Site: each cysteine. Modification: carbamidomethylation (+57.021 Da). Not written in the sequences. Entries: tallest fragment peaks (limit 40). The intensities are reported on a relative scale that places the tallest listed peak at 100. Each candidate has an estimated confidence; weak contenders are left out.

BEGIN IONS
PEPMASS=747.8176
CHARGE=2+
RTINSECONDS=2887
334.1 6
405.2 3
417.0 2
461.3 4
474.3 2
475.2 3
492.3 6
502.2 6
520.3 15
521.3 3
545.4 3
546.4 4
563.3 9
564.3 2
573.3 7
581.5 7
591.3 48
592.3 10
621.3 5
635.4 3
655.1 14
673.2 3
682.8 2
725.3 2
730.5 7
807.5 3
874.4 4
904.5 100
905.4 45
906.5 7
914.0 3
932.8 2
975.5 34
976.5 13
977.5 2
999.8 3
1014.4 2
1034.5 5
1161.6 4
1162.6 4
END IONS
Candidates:
* ADFWAPWCGPCK	very high
Chemical formula: C69H91N17O17S2 | Monoisotopic mass: 1493.6220 Da | Mass error: -0.9 ppm | Explained intensity: 86% | Cleavages seen: 7 of 11 | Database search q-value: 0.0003 | From protein: Thioredoxin (trxA, P14949) | Position in protein: 22-33 | Observed mass: 1493.621 Da | Termini: one end was not made by the enzyme
Fragment assignments: y4 (461.3), y5 (621.3), y6 (807.5), y7 (904.5), y8 (975.5), y9 (1161.6), y9++ (581.5), y10++ (655.1), b3 (334.1), b4 (520.3), b5 (591.3), b7 (874.4), b8 (1034.5), b4-H2O (502.2), b5-H2O (573.3), a4 (492.3), a5 (563.3), b4 iso1 (521.3), b5 iso1 (592.3), y7 iso1 (905.4), y8 iso1 (976.5), y9 iso1 (1162.6)

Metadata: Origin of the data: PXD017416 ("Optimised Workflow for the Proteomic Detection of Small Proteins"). The sample material stems from Bacillus subtilis subsp. subtilis str. 168. Recorded for this sample: strain: 168 trp+; material: cells (intracellular proteins); extract: Arg-C digest; method: LTQ Orbitrap Elite, CID. The fragmentation method was CID. Fragment m/z values are accurate only to about 0.5.